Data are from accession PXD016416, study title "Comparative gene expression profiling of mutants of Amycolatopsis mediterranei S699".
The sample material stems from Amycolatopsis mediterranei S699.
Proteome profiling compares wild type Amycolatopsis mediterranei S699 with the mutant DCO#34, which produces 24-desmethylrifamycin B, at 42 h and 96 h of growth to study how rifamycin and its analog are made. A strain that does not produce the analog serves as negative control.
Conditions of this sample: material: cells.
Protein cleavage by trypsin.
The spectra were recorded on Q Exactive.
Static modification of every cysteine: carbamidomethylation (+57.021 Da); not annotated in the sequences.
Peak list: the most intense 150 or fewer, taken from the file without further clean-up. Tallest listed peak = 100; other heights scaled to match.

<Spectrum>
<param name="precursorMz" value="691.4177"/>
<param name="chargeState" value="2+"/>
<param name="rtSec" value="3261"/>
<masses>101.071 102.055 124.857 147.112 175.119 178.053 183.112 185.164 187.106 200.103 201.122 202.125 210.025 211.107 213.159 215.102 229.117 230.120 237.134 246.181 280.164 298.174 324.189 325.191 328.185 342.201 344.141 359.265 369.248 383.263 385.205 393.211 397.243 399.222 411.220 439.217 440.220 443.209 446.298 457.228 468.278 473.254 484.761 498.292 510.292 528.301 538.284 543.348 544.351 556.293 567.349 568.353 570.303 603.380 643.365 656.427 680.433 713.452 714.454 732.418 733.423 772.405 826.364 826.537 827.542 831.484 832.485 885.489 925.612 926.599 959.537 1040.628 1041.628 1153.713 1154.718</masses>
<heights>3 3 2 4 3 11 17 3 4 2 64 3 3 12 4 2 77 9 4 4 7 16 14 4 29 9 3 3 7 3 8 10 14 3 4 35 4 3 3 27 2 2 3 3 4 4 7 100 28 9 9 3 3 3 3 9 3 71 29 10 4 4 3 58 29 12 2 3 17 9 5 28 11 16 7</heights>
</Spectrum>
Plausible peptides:
- EVLDVLGIPSLVK 0.99
Mods: none; Molecular formula: C64H112N14O19; Explained intensity: 82%; From protein: DNA polymerase I (polA, A0A9R0P256); Neutral mass: 1380.821 Da; Stretches of unproven order: E1-V2
Fragment ions:
102.055 → a(1)
147.112 → y(1)
185.164 → VL-CO internal
187.106 → DV-CO internal
201.122 → a(2)
202.125 → a(2) M+1
211.107 → b(2)-H2O
213.159 → VL internal
215.102 → DV internal
229.117 → b(2)
230.120 → b(2) M+1
246.181 → y(2)
280.164 → IPS-H2O internal
298.174 → IPS internal
324.189 → b(3)-H2O
325.191 → b(3)-H2O M+1
328.185 → VLD internal
342.201 → b(3)
359.265 → y(3)
383.263 → VLGI internal
385.205 → DVLG internal
397.243 → PSLV internal
439.217 → b(4)-H2O
440.220 → b(4)-H2O M+1
446.298 → y(4)
457.228 → b(4)
528.301 → a(5)
538.284 → b(5)-H2O
543.348 → y(5)
544.351 → y(5) M+1
556.293 → b(5)
656.427 → y(6)
713.452 → y(7)
714.454 → y(7) M+1
826.537 → y(8)
827.542 → y(8) M+1
925.612 → y(9)
1040.628 → y(10)
1041.628 → y(10) M+1
1153.713 → y(11)
1154.718 → y(11) M+1
Apparently also in the isolation window: VHHVVAELTQQVETTLLR, charge 3, m/z 691.72; its peaks: y(1) 175.119, b(2) 237.134, y(5) 603.380, b(6) 643.365, y(6) 732.418, b(7) 772.405, y(7) 831.484, b(8) 885.489